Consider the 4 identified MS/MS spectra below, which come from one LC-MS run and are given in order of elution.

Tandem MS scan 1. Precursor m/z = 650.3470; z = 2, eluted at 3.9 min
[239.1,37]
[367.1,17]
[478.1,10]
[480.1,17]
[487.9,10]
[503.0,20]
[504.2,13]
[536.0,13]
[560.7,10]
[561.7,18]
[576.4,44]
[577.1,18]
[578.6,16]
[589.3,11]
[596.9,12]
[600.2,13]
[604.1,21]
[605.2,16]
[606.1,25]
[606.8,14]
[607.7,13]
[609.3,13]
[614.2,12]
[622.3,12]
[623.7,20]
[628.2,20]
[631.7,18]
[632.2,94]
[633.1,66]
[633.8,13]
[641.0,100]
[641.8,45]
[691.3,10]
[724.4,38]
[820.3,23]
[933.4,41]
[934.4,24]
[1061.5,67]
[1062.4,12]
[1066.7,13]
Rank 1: THKIEDGTLASK
Confidence: 99%
Next best: none
Calculated monoisotopic mass: 1298.6830 Da | Matched intensity: 44% | Cleavages seen: 5 of 11 | Protein match: Apolipoprotein B-100 (APOB, P04114) | Position in protein: 3933-3944 | Observed mass: 1298.679 Da
Interpreted peaks: b2 = 239.1, b3 = 367.1, b4 = 480.1, y6 = 576.4, b5 = 609.3, p-H2O^2 = 641.0, y7 = 691.3, b6 = 724.4, y8 = 820.3, y9 = 933.4, y9 iso1 = 934.4, y10 = 1061.5, y10 iso1 = 1062.4

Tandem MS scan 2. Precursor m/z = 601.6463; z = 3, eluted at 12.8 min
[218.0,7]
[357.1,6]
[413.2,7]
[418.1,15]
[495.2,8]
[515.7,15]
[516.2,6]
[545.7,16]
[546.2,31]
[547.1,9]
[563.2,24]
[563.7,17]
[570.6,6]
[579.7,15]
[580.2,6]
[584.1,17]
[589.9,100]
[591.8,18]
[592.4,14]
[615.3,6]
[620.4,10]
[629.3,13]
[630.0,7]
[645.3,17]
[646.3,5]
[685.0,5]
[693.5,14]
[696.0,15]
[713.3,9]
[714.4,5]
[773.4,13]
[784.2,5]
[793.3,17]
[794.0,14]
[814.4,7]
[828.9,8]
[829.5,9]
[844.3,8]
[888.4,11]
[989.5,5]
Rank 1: GKQVGSGVTTDQVQAEAK
Confidence: 99%
Next best: none
Calculated monoisotopic mass: 1801.9170 Da | Matched intensity: 52% | Cleavages seen: 10 of 17 | Observed mass: 1801.917 Da
Interpreted peaks: y2 = 218.0, b8^2 = 357.1, b4 = 413.2, y4 = 418.1, y9^2 = 495.2, b11^2 = 515.7, y10^2 = 545.7, y5 = 546.2, y5 iso1 = 547.1, b12^2 = 579.7, b13-H2O^2 = 620.4, b13^2 = 629.3, y6 = 645.3, y6 iso1 = 646.3, b14^2 = 693.5, y14^2 = 696.0, b8 = 713.3, b8 iso1 = 714.4, y7 = 773.4, b16^2 = 793.3, b9 = 814.4, b17^2 = 828.9, y8 = 888.4, y9 = 989.5

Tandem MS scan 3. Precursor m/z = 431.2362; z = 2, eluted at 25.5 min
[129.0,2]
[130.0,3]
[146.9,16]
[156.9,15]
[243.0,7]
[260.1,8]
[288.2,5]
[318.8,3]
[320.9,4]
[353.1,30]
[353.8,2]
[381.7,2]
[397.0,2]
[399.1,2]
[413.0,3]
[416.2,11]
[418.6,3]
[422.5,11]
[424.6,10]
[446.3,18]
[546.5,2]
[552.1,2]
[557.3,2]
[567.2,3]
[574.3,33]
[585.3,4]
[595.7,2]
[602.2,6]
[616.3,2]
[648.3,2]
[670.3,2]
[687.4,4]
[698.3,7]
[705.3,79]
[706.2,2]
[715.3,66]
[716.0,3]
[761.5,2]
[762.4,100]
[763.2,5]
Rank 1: VGMQWLK
Confidence: 99%
Next best: none
Calculated monoisotopic mass: 860.4578 Da | Matched intensity: 87% | Cleavages seen: 6 of 6 | Protein match: Fibronectin (FN1, P02751) | Position in protein: 318-324 | Observed mass: 860.458 Da
Interpreted peaks: y1-NH3 = 130.0, y1 = 146.9, b2 = 156.9, y2-NH3 = 243.0, b3 = 288.2, y5^2 = 353.1, y6^2 = 381.7, b4-NH3 = 399.1, b4 = 416.2, p-H2O^2 = 422.5, y3 = 446.3, y4 = 574.3, b5-NH3 = 585.3, b5 = 602.2, b6-NH3 = 698.3, y5 = 705.3, y5 iso1 = 706.2, b6 = 715.3, y6 = 762.4, y6 iso1 = 763.2

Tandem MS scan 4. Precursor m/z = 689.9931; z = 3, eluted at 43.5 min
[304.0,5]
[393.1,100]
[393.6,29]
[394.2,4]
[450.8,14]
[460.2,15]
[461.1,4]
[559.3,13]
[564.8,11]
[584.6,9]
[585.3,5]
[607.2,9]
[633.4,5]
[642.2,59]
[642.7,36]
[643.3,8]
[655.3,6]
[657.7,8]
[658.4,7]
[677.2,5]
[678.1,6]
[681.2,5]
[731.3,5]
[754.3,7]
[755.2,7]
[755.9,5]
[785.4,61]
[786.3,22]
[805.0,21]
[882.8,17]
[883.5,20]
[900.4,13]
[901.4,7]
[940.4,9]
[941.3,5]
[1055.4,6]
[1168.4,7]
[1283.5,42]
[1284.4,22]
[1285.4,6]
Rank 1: DKFSEFWDLDPEVRPTS
Confidence: 99%
Next best: none
Calculated monoisotopic mass: 2066.9585 Da | Matched intensity: 75% | Cleavages seen: 9 of 16 | Protein match: Apolipoprotein C-III (APOC3, P02656) | Position in protein: 79-95 | Observed mass: 2066.957 Da
Interpreted peaks: y7^2 = 393.1, y8^2 = 450.8, y4 = 460.2, y5 = 559.3, y10^2 = 564.8, b9^2 = 584.6, b5 = 607.2, b10-H2O^2 = 633.4, b10^2 = 642.2, y11^2 = 657.7, y12^2 = 731.3, b6 = 754.3, y7 = 785.4, y7 iso1 = 786.3, b13^2 = 805.0, b14^2 = 882.8, y8 = 900.4, y8 iso1 = 901.4, b7 = 940.4, b7 iso1 = 941.3, b8 = 1055.4, b9 = 1168.4, b10 = 1283.5, b10 iso1 = 1284.4

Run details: Sampled organism(s): Homo sapiens. For digestion, trypsin was used. Instrument | LTQ Orbitrap Velos. MS2 resolution: low (0.5 m/z tolerance).